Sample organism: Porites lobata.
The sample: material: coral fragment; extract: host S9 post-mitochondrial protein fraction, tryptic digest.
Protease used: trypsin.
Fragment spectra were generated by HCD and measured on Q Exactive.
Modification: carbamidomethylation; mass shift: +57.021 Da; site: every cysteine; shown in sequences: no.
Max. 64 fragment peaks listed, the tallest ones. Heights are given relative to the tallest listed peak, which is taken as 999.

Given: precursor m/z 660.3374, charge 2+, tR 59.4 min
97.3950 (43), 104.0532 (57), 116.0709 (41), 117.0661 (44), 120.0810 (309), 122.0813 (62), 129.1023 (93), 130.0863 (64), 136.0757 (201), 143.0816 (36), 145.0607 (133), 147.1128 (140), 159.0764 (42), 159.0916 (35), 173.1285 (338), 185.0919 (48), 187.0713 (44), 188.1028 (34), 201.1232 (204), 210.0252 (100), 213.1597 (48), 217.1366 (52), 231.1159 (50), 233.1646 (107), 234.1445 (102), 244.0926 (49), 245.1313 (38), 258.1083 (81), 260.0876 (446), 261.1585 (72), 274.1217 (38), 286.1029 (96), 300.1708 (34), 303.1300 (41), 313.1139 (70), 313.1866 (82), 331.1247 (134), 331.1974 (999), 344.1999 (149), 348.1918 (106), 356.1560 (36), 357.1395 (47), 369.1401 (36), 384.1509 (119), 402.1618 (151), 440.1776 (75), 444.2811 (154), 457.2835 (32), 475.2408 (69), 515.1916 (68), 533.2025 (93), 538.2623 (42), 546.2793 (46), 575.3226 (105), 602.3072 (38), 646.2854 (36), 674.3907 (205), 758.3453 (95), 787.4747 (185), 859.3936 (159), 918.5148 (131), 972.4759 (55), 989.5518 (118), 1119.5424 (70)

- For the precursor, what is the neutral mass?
  That works out to 1318.660 Da: (m/z − 1.00728) × 2.

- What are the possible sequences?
  - SGDAAMIVMIPSK - 0.99

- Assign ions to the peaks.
  147.1128 is y(1); 234.1445 is y(2); 331.1974 is y(3); 444.2811 is y(4); 575.3226 is y(5); 674.3907 is y(6); 787.4747 is y(7); 918.5148 is y(8); 989.5518 is y(9); 145.0607 is b(2); 260.0876 is b(3); 331.1247 is b(4); 402.1618 is b(5); 533.2025 is b(6); 646.2854 is b(7); 129.1023 is y(1)-H2O; 130.0863 is y(1)-NH3; 313.1866 is y(3)-H2O; 313.1139 is b(4)-H2O; 384.1509 is b(5)-H2O; 515.1916 is b(6)-H2O; 117.0661 is a(2); 303.1300 is a(4); 143.0816 is internal-AA; 159.0764 is internal-DA-CO; 185.0919 is internal-PS; 187.0713 is internal-DA; 213.1597 is internal-IV; 217.1366 is internal-MI-CO; 231.1159 is internal-VM; 244.0926 is internal-GDA; 245.1313 is internal-MI; 258.1083 is internal-DAA; 274.1217 is internal-AAM; 344.1999 is internal-MIV; 457.2835 is internal-IVMI; 475.2408 is internal-MIVM; 104.0532 is immonium M

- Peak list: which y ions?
  y1, y2, y3, y4, y5, y6, y7, y8 and y9.

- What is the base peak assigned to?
  Peak at m/z 331.1974, assigned y(3): the last 3 residues (PSK), charge 1+.

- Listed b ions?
  b2, b3, b4, b5, b6 and b7.